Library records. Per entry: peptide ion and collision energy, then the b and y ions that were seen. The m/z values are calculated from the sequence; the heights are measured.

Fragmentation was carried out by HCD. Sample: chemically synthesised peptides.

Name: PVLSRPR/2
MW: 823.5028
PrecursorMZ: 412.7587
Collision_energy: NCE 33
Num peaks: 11
175.119 100 y1
197.128 40 b2
272.172 72 y2
314.698 17 y5²⁺
364.232 52 y6²⁺
397.245 25 b4
428.273 7 y3
553.346 16 b5
628.389 46 y5
650.398 10 b6
727.457 43 y6

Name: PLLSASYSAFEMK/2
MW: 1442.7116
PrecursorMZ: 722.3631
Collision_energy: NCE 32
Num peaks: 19
147.113 61 y1
211.144 100 b2
278.153 10 y2
324.228 16 b3
407.196 12 y3
411.260 6 b4
482.297 3 b5
554.264 17 y4
625.301 8 y5
712.333 17 y6
732.393 21 b7
875.397 12 y7
890.462 17 b9
962.429 11 y8
1033.466 10 y9
1037.530 2 b10
1120.498 35 y10
1233.582 32 y11
1346.666 5 y12

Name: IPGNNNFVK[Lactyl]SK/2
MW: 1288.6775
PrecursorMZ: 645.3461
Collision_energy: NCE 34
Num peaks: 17
147.113 26 y1
211.144 5 b2
234.145 29 y2
434.261 35 y3
496.251 2 b5
511.767 2 y8²⁺
533.329 14 y4
572.293 3 b10²⁺
588.804 100 y10²⁺
610.294 5 b6
680.398 12 y5
794.441 9 y6
856.431 2 b8
908.484 7 y7
1022.527 20 y8
1079.548 36 y9
1176.601 14 y10

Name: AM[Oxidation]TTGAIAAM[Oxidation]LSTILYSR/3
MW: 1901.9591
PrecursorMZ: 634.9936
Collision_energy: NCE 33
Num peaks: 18
175.119 18 y1
219.080 33 b2
262.151 11 y2
320.127 7 b3
425.214 32 y3
538.298 53 y4
549.234 16 b6
651.382 34 y5
662.318 18 b7
733.355 16 b8
752.430 52 y6
804.392 9 b9
839.462 100 y7
951.427 11 b10
952.546 56 y8
1099.582 12 y9
1170.619 11 y10
1241.656 9 y11

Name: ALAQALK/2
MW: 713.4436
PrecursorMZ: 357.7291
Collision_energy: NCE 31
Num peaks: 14
147.113 22 y1
185.128 30 b2
230.150 1 y4²⁺
256.166 2 b3
260.197 11 y2
265.668 2 y5²⁺
322.211 5 y6²⁺
331.234 12 y3
384.224 9 b4
455.261 1 b5
459.293 7 y4
530.330 100 y5
568.345 1 b6
643.414 13 y6

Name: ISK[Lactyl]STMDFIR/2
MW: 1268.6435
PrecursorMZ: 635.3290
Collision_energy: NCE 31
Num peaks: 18
175.119 60 y1
201.123 27 b2
288.203 10 y2
295.163 1 b5²⁺
401.239 5 b3
435.271 15 y3
488.271 3 b4
535.271 12 y8²⁺
548.273 1 b9²⁺
550.298 10 y4
578.787 6 y9²⁺
681.339 13 y5
720.360 1 b6
782.387 46 y6
835.387 3 b7
869.419 100 y7
1069.535 23 y8
1156.567 31 y9

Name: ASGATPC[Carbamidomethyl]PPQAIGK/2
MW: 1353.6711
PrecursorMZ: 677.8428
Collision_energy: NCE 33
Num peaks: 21
147.113 4 y1
159.076 4 b2
204.134 20 y2
216.098 13 b3
287.135 10 b4
317.218 4 y3
355.713 2 y7²⁺
388.183 9 b5
388.255 5 y4
435.729 4 y8²⁺
484.255 17 y9²⁺
516.314 1 y5
534.779 4 y10²⁺
613.367 8 y6
710.420 100 y7
870.450 11 y8
967.503 57 y9
1038.467 1 b11
1068.551 9 y10
1139.588 1 y11
1196.609 1 y12

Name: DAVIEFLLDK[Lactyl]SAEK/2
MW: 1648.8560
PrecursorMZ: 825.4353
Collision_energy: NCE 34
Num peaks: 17
147.113 11 y1
187.071 62 b2
276.155 6 y2
286.140 100 b3
347.193 14 y3
399.224 18 b4
434.225 30 y4
528.266 11 b5
634.341 42 y5
675.335 11 b6
749.368 54 y6
788.419 6 b7
862.452 63 y7
975.536 35 y8
1122.604 52 y9
1251.647 49 y10
1364.731 26 y11

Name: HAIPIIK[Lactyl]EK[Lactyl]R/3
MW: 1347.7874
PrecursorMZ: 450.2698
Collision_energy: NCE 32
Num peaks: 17
175.119 18 y1
209.103 33 b2
210.124 14 b4²⁺
252.642 1 y3²⁺
322.187 77 b3
352.701 12 y4²⁺
375.235 25 y2
409.243 13 y5²⁺
419.240 33 b4
423.266 1 b7²⁺
504.278 60 y3
514.311 3 y7²⁺
532.324 60 b5
645.408 11 b6
704.394 100 y4
817.478 35 y5
845.524 1 b7

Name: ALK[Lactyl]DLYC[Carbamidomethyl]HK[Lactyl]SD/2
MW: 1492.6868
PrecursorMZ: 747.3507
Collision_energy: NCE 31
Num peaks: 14
134.045 9 y1
185.128 100 b2
221.077 22 y2
307.181 1 b5²⁺
385.245 99 b3
421.193 37 y3
500.271 78 b4
558.252 93 y4
613.356 17 b5
637.316 4 b9²⁺
776.419 1 b6
1273.625 1 b9
1309.573 1 y9
1360.657 1 b10

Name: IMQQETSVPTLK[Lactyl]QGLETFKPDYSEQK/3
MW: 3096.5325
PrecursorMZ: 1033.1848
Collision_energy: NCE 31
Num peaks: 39
147.113 19 y1
245.132 14 b2
275.171 7 y2
373.190 10 b3
404.214 2 y3
491.246 13 y4
497.746 1 y8²⁺
501.249 10 b4
621.804 5 y10²⁺
630.292 13 b5
654.309 13 y5
686.325 3 y11²⁺
731.339 3 b6
742.867 1 y12²⁺
771.378 5 y13²⁺
818.371 1 b7
835.407 10 y14²⁺
863.956 3 b15²⁺
866.389 22 y7
917.440 1 b8
928.477 5 b16²⁺
935.465 6 y15²⁺
992.007 2 y16²⁺
994.484 8 y8
1042.531 5 y17²⁺
1091.057 100 y18²⁺
1140.592 9 y19²⁺
1184.108 24 y20²⁺
1234.631 18 y21²⁺
1242.600 7 y10
1299.153 19 y22²⁺
1363.182 5 y23²⁺
1371.643 4 y11
1427.211 7 y24²⁺
1476.221 1 b25²⁺
1484.727 1 y12
1541.748 1 y13
1669.807 3 y14
1869.923 1 y15